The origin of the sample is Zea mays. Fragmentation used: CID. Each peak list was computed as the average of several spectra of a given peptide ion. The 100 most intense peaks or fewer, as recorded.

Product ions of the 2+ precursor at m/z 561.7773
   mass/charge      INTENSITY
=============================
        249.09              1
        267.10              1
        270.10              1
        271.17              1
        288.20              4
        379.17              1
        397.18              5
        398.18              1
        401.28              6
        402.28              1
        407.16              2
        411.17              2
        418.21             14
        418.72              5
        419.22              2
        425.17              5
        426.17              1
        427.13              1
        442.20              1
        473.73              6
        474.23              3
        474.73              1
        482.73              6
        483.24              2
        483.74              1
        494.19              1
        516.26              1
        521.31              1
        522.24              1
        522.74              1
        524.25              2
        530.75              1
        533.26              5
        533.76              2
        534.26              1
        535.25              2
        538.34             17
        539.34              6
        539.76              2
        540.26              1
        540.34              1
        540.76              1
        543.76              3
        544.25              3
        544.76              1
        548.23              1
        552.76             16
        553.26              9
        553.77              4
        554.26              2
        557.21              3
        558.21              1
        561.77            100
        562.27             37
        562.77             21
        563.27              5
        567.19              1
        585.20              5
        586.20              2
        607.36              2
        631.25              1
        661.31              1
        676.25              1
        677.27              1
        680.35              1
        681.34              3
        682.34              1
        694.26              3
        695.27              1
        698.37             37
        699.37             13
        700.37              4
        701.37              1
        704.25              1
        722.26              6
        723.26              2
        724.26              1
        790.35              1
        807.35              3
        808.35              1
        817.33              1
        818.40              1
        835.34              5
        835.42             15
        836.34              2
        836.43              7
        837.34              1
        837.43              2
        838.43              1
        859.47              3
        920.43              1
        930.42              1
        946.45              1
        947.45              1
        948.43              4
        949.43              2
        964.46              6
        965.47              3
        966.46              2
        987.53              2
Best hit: GTEHC[+57.0215]HILR
ID confidence: secure
Competing matches: n/a
Formula: C46H75N17O14S
Monoisotopic mass: 1121.5400 Da
Matched intensity: 93%
Backbone bonds with an ion: 8 of 8
Source protein: Sucrose synthase 2 (SUS1, P49036)
Location: 361-369
Species: Zea mays
Order not shown by the fragments: none
Marked peaks: 249.09 internal EH-H2O, 267.10 internal EH, 270.10 b3-H2O, 271.17 y2-NH3, 288.20 y2, 397.18 a4, 398.18 a4 M+1, 401.28 y3, 402.28 y3 M+1, 407.16 b4-H2O, 411.17 internal C[+57.0215]HI, 418.21 y6++, 418.72 y6++ M+1, 419.22 y6++ M+2, 425.17 b4, 426.17 b4 M+1, 427.13 internal EHC[+57.0215], 473.73 y7-H2O++, 474.23 y7-H2O++ M+1, 474.73 y7-H2O++ M+2, 482.73 y7++, 483.24 y7++ M+1, 483.74 y7++ M+2, 521.31 y4-NH3, 524.25 y8-H2O++, 533.26 y8++, 533.76 y8++ M+1, 534.26 y8++ M+2, 538.34 y4, 539.34 y4 M+1, 540.34 y4 M+2, 548.23 internal HC[+57.0215]HI, 552.76 parent-H2O++, 553.26 parent-H2O++ M+1, 553.77 parent-H2O++ M+2, 554.26 parent-H2O++ M+3, 557.21 a5, 558.21 a5 M+1, 561.77 parent++, 562.27 parent++ M+1, 562.77 parent++ M+2, 563.27 parent++ M+3, 567.19 b5-H2O, 585.20 b5, 586.20 b5 M+1, 681.34 y5-NH3, 682.34 y5-NH3 M+1, 694.26 a6, 695.27 a6 M+1, 698.37 y5, 699.37 y5 M+1, 700.37 y5 M+2, 701.37 y5 M+3, 704.25 b6-H2O, 722.26 b6, 723.26 b6 M+1, 724.26 b6 M+2, 807.35 a7, 808.35 a7 M+1, 817.33 b7-H2O, 818.40 y6-NH3, 835.34 b7, 835.42 y6, 836.34 b7 M+1, 836.43 y6 M+1, 837.34 b7 M+2, 837.43 y6 M+2, 838.43 y6 M+3, 920.43 a8, 930.42 b8-H2O, 946.45 y7-H2O, 947.45 y7-H2O M+1, 948.43 b8, 949.43 b8 M+1, 964.46 y7, 965.47 y7 M+1, 966.46 y7 M+2